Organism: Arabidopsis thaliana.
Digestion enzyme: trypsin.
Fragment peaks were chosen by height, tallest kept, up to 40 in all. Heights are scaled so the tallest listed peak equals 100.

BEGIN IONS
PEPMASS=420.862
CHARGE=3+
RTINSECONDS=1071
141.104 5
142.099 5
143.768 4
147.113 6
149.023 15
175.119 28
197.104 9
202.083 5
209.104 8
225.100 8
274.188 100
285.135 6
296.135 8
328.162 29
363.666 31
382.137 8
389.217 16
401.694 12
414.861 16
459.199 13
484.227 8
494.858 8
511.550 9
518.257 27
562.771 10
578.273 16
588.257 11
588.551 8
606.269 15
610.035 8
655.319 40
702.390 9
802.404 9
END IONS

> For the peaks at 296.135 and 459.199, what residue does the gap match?
With a residue mass of 163.063, tyrosine (Y) matches the gap of 163.064.

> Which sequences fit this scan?
  HSAYFHEDVR (prob. 99%)

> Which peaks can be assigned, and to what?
{"y1": 175.12, "y2": 274.19, "y3": 389.22, "y4": 518.26, "y5": 655.32, "y5²⁺": 328.16, "y6²⁺": 401.69, "b2": 225.10, "b3": 296.14, "b4": 459.20, "b5": 606.27, "b5-H2O": 588.26, "a2": 197.10, "a5": 578.27, "precursor-H2O³⁺": 414.86, "internal FH": 285.14, "internal HED": 382.14}

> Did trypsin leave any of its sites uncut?
None.

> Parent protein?
ARM repeat superfamily protein (IMB4, Q8W498), residues 677 to 686 (other genes whose proteins hold it: 3).